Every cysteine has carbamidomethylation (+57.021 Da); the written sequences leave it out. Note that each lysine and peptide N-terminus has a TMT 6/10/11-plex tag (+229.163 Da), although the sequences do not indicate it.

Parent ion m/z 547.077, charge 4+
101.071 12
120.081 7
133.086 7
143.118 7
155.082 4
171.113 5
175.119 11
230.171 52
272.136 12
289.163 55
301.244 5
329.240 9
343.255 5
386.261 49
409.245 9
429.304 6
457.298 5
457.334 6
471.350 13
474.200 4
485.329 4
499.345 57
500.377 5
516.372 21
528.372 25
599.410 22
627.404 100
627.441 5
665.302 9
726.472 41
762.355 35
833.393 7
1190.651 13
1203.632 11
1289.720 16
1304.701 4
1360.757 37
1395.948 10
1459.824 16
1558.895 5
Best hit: VGLQVVAVKAPGFGDNR
Reliability: 99%
PTMs: only the fixed ones | Elemental formula: C93[13C]8H167N25[15N]2O26 | Calculated mass: 2184.2785 Da | Explained intensity: 89% | Backbone bonds with an ion: 13 of 16 | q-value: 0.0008 | From protein: 60 kDa heat shock protein, mitochondrial (HSPD1, P10809) | Species: Homo sapiens | Neutral mass: 2184.279 Da | Residues whose order the peaks leave open: G12-D15
Fragment assignments: imm. Q 101.071, imm. F 120.081, internal GL-CO 143.118, internal PG 155.082, internal GL 171.113, y_1 175.119, whole tag 230.171, y_2-NH3 272.136, y_2 289.163, a_1 301.244, b_1 329.240, b_2 386.261, internal KA 429.304, internal VK 457.334, a_3 471.350, internal PGFGD 474.200, b_3 499.345, internal AVK 528.372, a_4 599.410, b_4 627.404, internal VAVK 627.441, y_6 665.302, b_5 726.472, y_7 762.355, y_8 833.393, y_9 1190.651, y_10 1289.720, y_11 1360.757, y_12 1459.824, y_13 1558.895

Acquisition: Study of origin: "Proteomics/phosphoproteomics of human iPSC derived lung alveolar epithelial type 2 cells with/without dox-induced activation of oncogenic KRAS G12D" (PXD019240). Biological source: Homo sapiens. Experimental condition: strain: iPSC line with NKX2-1 GFP and SFTPC tdTomato reporters; material: iPSC-derived alveolar epithelial type 2 cells; genotype: doxycycline-inducible KRAS G12D in AAVS1; extract: whole proteome; tmt mix: doxycycline vs vehicle. The proteins had been digested by trypsin. Tandem mass spectra were obtained on Q Exactive HF-X. Fragment peaks have been charge-reduced to 1+ wherever their charge could be determined.